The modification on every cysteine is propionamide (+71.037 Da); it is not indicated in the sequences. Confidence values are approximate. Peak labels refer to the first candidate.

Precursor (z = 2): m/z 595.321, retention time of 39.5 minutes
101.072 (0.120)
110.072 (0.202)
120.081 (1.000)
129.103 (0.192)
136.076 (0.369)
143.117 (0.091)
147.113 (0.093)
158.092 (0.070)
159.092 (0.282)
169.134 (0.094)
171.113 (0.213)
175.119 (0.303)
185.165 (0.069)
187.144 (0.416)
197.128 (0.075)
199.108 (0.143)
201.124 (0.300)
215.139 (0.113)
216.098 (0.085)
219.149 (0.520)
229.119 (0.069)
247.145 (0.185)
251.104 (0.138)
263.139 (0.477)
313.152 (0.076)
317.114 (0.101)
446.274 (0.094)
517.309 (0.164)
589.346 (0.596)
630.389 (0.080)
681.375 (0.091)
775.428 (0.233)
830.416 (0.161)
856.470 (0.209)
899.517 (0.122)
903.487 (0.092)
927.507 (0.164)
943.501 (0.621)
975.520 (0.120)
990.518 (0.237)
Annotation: 263.139: y2 +PF; 830.416: y7; 943.501: y8 +L; 247.145: b2 +FV; 856.470: b7; 927.507: b8 +A; 219.149: a2; 899.517: a8; 120.081: imm. F
Leading candidate: FVLNRPEAPF, likely
Observed mass: 1188.627 Da

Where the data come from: Proteins were proteolysed with trypsin. Mass spectrometer: Q Exactive.